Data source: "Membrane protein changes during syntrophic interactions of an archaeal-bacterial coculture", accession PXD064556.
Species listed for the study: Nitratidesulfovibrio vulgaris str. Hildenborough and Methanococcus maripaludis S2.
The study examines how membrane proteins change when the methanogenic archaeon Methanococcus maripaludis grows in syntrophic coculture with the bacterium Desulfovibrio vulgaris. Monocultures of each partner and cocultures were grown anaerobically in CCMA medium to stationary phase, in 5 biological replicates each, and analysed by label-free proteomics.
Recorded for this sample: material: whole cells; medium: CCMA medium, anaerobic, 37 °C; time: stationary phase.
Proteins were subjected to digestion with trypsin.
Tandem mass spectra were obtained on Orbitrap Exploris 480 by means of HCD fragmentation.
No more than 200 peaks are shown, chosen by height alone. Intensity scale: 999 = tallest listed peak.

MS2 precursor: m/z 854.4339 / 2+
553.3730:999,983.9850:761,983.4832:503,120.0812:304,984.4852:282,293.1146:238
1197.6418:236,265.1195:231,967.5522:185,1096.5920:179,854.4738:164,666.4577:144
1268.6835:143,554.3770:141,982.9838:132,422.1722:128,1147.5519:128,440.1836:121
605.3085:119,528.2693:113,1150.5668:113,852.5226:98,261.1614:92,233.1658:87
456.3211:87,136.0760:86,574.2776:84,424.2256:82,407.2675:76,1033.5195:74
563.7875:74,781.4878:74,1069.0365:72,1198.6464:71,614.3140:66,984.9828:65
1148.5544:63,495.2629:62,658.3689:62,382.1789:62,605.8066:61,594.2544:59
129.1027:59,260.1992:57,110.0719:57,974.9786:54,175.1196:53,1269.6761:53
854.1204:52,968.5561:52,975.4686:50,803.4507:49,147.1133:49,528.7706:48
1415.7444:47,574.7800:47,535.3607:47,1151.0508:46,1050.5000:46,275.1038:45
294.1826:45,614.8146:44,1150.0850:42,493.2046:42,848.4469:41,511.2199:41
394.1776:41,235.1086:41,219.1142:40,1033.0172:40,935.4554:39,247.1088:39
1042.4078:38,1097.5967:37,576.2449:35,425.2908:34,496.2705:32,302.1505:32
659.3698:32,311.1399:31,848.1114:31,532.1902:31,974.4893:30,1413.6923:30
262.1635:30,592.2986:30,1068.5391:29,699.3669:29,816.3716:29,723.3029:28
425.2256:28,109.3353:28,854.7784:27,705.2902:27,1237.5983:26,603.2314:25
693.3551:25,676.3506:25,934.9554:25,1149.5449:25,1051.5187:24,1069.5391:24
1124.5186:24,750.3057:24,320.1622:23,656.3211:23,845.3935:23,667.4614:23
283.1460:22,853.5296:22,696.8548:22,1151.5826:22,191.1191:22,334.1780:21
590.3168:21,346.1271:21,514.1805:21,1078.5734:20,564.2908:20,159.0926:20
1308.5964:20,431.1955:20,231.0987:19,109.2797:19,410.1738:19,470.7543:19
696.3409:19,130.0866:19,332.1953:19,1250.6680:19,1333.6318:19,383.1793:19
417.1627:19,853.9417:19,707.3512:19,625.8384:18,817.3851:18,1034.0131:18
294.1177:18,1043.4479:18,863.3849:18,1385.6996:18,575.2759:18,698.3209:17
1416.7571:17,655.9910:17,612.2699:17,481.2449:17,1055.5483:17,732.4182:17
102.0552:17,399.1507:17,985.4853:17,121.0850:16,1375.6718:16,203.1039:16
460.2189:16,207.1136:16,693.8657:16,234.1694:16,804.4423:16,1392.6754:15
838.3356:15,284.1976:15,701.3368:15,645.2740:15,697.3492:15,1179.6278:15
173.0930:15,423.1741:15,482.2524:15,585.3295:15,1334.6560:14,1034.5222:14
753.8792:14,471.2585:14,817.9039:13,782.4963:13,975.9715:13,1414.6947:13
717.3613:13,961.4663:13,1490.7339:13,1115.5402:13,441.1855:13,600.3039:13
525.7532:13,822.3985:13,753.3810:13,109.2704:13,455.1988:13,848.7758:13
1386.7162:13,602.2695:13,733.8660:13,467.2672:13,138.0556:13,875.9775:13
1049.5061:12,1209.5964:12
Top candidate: EYFATEDADIPPVLK (confident, 99%)
Modified residues: none; Formula: C79H118N16O26; Theoretical neutral mass: 1706.8403 Da; Precursor mass error: +7.6 ppm; Intensity explained: 45%; Cleavages seen: 12 of 14; Order not shown by the fragments: E1-Y2, P12-V13
Peak labels: 147.1133 -> y_1, 260.1992 -> y_2, 456.3211 -> y_4, 553.3730 -> y_5, 666.4577 -> y_6, 781.4878 -> y_7, 852.5226 -> y_8, 967.5522 -> y_9, 1096.5920 -> y_10, 1197.6418 -> y_11, 1268.6835 -> y_12, 1415.7444 -> y_13, 293.1146 -> b_2, 440.1836 -> b_3, 511.2199 -> b_4, 612.2699 -> b_5, 1042.4078 -> b_9, 129.1027 -> y_1-H2O, 130.0866 -> y_1-NH3, 1078.5734 -> y_10-H2O, 1179.6278 -> y_11-H2O, 590.3168 -> y_11-H2O^2, 1250.6680 -> y_12-H2O, 625.8384 -> y_12-H2O^2, 699.3669 -> y_13-H2O^2, 275.1038 -> b_2-H2O, 422.1722 -> b_3-H2O, 493.2046 -> b_4-H2O, 594.2544 -> b_5-H2O, 723.3029 -> b_6-H2O, 838.3356 -> b_7-H2O, 102.0552 -> a_1, 265.1195 -> a_2, 173.0930 -> int AT, 191.1191 -> int FA-CO, 203.1039 -> int TE-CO, 219.1142 -> int FA, 231.0987 -> int TE, 283.1460 -> int YF-CO, 294.1826 -> int PPV, 302.1505 -> int FAT-H2O, 311.1399 -> int YF, 320.1622 -> int FAT, 346.1271 -> int TED, 382.1789 -> int YFA, 407.2675 -> int IPPV, 417.1627 -> int ATED, 120.0812 -> Imm-F, 136.0760 -> Imm-Y, 121.0850 -> Imm-F isotope, 294.1177 -> b_2 isotope, 383.1793 -> int YFA isotope, 423.1741 -> b_3-H2O isotope, 441.1855 -> b_3 isotope, 554.3770 -> y_5 isotope, 667.4614 -> y_6 isotope, 782.4963 -> y_7 isotope, 853.5296 -> y_8 isotope, 968.5561 -> y_9 isotope, 1097.5967 -> y_10 isotope, 1198.6464 -> y_11 isotope, 1269.6761 -> y_12 isotope, 1416.7571 -> y_13 isotope